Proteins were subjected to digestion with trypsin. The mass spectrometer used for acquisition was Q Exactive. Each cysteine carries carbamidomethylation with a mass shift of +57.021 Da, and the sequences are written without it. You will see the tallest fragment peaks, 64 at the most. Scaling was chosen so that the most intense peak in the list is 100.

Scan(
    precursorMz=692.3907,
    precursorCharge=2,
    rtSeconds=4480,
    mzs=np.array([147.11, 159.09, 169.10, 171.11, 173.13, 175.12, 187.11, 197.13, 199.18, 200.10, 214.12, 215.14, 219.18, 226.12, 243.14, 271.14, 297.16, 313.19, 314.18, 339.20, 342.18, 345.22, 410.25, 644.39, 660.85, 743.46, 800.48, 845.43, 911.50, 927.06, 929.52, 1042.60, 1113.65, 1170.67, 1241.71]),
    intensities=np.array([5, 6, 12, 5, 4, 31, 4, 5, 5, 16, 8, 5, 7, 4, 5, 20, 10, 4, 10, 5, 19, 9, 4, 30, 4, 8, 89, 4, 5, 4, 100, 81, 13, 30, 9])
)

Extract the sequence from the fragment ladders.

The precursor's neutral mass is 1382.767 Da, given m/z 692.3907 and charge 2+.

y ladder from the C-terminus, baseline water + proton = 19.018:
y1 175.12: +156.10 = R
y3 345.22: +170.10 = tentatively A + V, or G + L/I, order unknown
y5 644.39: +299.17 = tentatively L/I + W, order unknown
y6 743.46: +99.07 = V
y7 800.48: +57.02 = G
y8 929.52: +129.04 = E
y9 1042.60: +113.08 = L/I
y10 1113.65: +71.05 = A
y11 1170.67: +57.02 = G
y12 1241.71: +71.04 = A
Last y -> MH+ (whole peptide): 142.06 = possibly A + A

b ions, from the N-terminus, starting at a proton (1.007):
b? 214.12: +213.11 = tentatively G + R, or N + V, order unknown
b? 271.14: +57.02 = G
b? 342.18: +71.04 = A

The steps fix (142.06 Da)AGALEGV(299.17 Da)(170.10 Da)R, where a mass stands for residues that they leave open. Read L as L or I.

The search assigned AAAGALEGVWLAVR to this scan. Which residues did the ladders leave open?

- AA: calculated 142.074, observed 142.06
- WL: calculated 299.163, observed 299.17
- AV: calculated 170.106, observed 170.10
Total: 1382.767 Da calculated, 1382.767 Da from the precursor.

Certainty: 99%
Explained peaks: [(159.09, "immonium W"), (171.11, "int AV"), (175.12, "y1"), (200.10, "int AAG"), (214.12, "b3"), (271.14, "b4"), (313.19, "int AGAL"), (314.18, "a5"), (342.18, "b5"), (345.22, "y3"), (644.39, "y5"), (743.46, "y6"), (800.48, "y7"), (911.50, "y8-H2O"), (929.52, "y8"), (1042.60, "y9"), (1113.65, "y10"), (1170.67, "y11"), (1241.71, "y12")]